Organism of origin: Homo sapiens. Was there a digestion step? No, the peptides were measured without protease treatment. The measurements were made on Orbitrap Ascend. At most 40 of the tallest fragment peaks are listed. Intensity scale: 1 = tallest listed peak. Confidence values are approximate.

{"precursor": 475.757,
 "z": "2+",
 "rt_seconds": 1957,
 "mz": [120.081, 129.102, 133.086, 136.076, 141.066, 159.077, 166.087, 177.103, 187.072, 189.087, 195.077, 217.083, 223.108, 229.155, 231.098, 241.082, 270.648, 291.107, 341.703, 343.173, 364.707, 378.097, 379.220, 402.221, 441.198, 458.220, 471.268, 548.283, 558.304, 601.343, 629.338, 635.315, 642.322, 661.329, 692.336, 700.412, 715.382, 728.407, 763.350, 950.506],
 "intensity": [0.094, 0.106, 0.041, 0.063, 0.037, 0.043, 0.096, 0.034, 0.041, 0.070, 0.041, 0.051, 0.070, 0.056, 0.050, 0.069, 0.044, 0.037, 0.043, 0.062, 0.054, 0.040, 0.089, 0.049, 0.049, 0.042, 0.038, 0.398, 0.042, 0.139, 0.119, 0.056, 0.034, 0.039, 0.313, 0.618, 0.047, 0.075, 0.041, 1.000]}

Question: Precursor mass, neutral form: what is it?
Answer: 949.499 Da. Working: subtract the proton mass 1.00728 from the m/z, then multiply by 2.

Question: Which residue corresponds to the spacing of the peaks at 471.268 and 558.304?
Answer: Delta = 87.036; match: serine (S) (residue mass 87.032).

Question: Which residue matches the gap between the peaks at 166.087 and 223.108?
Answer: Difference 57.021, in line with glycine (G) (residue mass 57.021).

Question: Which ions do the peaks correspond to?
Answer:
166.087  y1 +F
223.108  y2 +G
343.173  b3 +RAD
471.268  b4 +K
558.304  b5 +S
629.338  b6 +A
728.407  b7 +V
364.707  b7(2+)
270.648  b5-H2O(2+)
601.343  a6
700.412  a7
950.506  precursor
120.081  F immonium

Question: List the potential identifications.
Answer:
- RADKSAVGF, very strong

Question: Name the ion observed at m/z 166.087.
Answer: m/z 166.087 = y1; the last residue (F), charge 1+.

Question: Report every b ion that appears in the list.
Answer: b3, b4, b5, b6 and b7.

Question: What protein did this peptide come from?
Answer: Hematopoietic lineage cell-specific protein (HCLS1, P14317), residues 130 to 138.

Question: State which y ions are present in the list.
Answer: y1 and y2.